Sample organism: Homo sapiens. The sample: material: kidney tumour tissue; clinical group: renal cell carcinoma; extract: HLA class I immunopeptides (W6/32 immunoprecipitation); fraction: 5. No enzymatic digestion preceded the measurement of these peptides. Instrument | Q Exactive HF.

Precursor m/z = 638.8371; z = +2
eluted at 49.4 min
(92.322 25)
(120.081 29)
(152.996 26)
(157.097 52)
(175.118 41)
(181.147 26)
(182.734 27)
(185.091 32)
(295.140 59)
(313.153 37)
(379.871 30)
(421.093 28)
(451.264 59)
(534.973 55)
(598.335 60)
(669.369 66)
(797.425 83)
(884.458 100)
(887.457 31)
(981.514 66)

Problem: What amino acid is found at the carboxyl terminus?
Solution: Arginine, R.

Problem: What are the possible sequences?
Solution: [-17.0265]-QALPSQAFIYR [very strong, 99%]

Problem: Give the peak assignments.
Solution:
m/z 120.081: immonium F
m/z 157.097: internal PS-CO
m/z 175.118: y1
m/z 185.091: internal PS
m/z 451.264: y3
m/z 598.335: y4
m/z 669.369: y5
m/z 797.425: y6
m/z 884.458: y7
m/z 981.514: y8

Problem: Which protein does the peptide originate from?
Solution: Constitutive coactivator of peroxisome proliferator-activated receptor gamma (FAM120B, Q96EK7), residues 613 to 623.